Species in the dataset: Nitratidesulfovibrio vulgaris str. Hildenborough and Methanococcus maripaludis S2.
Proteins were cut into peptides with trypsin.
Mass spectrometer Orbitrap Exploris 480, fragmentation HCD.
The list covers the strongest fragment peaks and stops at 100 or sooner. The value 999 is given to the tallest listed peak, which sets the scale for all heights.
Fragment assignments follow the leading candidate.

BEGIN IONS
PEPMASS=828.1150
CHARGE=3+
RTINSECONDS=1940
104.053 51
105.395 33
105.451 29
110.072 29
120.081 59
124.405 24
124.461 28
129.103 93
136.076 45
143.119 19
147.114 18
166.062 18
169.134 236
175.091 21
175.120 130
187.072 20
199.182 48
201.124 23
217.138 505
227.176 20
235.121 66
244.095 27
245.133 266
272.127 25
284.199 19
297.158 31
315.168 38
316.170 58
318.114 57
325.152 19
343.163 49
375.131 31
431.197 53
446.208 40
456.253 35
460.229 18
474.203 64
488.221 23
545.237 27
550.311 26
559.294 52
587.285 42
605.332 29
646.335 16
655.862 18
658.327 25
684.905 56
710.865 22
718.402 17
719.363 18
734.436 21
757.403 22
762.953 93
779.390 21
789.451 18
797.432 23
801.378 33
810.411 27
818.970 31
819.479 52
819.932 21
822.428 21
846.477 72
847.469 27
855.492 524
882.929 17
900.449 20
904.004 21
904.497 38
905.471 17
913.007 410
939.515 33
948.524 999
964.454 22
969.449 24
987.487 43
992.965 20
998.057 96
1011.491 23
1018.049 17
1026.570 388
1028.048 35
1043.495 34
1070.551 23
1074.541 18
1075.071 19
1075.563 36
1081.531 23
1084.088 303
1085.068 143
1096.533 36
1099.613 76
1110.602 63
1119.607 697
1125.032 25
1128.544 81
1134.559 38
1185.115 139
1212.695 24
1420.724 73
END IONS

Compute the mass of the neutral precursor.
2481.323 Da, obtained as 3 × (m/z − 1.00728).

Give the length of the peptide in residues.
Number of residues: 25.

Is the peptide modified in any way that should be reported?
Yes. Reportable: deamidation on N8.

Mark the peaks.
104.053 [imm. M], 175.120 [y1+], 187.072 [internal AD], 201.124 [internal TV], 217.138 [a2+], 244.095 [internal ADG], 245.133 [b2+], 272.127 [internal DGV], 316.170 [b3+], 318.114 [internal MAD], 343.163 [internal ADGV], 431.197 [b4+], 488.221 [b5+], 550.311 [y11++], 559.294 [a6+], 587.285 [b6+], 605.332 [y5+], 658.327 [b7+], 684.905 [y13++], 718.402 [y6+], 734.436 [y14++], 762.953 [y15++], 789.451 [y7+], 810.411 [b17-NH3++], 822.428 [precursor-NH3+++], 846.477 [y8+], 855.492 [y17++], 904.004 [y18-H2O++], 904.497 [y18-NH3++], 913.007 [y18++], 939.515 [b20++], 948.524 [y19++], 998.057 [y20++], 1018.049 [y21-NH3++], 1026.570 [y21++], 1075.071 [y22-H2O++], 1075.563 [y22-NH3++], 1084.088 [y22++], 1096.533 [b12-H2O+], 1099.613 [y11+], 1110.602 [y23-H2O++], 1119.607 [y23++], 1185.115 [y24++], 1212.695 [y12+]

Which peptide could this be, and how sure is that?
IMADGVAN[+0.9840]GQGVRLPGVGALTVTER
Conf.: 99%

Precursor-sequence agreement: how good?
Error in ppm: +8.9 (calculated m/z 828.1076).

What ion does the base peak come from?
The peak at m/z 948.524 is the ion y19++, which here means the last 19 residues (ANGQGVRLPGVGALTVTER), charge 2+.